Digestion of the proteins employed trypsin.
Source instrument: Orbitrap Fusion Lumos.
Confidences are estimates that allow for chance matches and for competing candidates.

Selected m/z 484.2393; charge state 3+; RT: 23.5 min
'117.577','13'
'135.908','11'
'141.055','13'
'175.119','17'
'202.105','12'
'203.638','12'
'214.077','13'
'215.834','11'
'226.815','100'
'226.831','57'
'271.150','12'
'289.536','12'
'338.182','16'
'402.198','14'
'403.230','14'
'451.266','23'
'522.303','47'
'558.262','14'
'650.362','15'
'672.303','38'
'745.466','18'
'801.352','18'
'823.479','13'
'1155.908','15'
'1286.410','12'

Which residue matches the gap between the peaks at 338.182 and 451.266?
A difference of 113.084 is observed; it matches leucine or isoleucine (L/I), residue mass 113.084.

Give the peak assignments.
m/z 522.303: y4
m/z 672.303: b6
m/z 451.266: y3
m/z 801.352: b7
m/z 175.119: y1
m/z 338.182: y2
m/z 650.362: y5
m/z 558.262: b5
m/z 271.150: b2

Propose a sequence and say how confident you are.
NRTEGNEQAIYR, probability 99%

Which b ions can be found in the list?
b2, b5, b6 and b7.

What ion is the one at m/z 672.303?
Identity of m/z 672.303: b6 - the first 6 residues (NRTEGN), charge 1+.